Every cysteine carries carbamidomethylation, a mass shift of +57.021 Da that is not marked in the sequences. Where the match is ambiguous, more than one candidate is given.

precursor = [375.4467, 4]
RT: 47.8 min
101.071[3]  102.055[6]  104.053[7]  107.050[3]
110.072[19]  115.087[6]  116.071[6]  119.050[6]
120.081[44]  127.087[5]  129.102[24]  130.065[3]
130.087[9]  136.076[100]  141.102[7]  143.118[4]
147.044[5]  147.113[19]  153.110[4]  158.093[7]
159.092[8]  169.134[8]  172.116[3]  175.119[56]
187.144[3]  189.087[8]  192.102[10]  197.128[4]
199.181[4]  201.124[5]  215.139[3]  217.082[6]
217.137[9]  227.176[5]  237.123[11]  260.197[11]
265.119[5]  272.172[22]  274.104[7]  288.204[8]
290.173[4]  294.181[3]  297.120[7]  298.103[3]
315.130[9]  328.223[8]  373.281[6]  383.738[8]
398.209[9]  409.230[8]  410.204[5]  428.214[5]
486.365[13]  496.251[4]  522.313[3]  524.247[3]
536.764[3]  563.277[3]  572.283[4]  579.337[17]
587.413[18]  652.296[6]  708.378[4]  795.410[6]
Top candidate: QADLYISEGLHPR (confidence 0.99)
Mods: none
Formula: C66H103N19O21
Error: +0.1 ppm
Bonds covered: 9 of 12
Neutral mass: 1497.758 Da
Order not fixed by the main ion series: Q1-D3, Y5-I6
Fragment annotation: 175.119 (y(1) +R) | 272.172 (y(2) +P) | 409.230 (y(3) +H) | 522.313 (y(4) +L) | 579.337 (y(5) +G) | 290.173 (y(5)++) | 708.378 (y(6) +E) | 795.410 (y(7) +S) | 398.209 (y(7)++) | 315.130 (b(3) +QAD) | 428.214 (b(4) +L) | 158.093 (y(1)-NH3) | 297.120 (b(3)-H2O) | 298.103 (b(3)-NH3) | 410.204 (b(4)-H2O) | 101.071 (a(1)) | 189.087 (internal SE-CO) | 201.124 (internal IS) | 217.082 (internal SE) | 274.104 (internal SEG) | 102.055 (immonium E) | 110.072 (immonium H) | 136.076 (immonium Y)

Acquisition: The sample is from Homo sapiens. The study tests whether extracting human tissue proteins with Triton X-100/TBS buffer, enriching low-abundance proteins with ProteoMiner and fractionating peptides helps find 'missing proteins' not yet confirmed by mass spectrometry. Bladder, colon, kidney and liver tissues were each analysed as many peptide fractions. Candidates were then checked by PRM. Sample conditions: material: kidney tissue; method: LC-MS/MS, Q Exactive HF. Digested with trypsin. The method of fragmentation was HCD.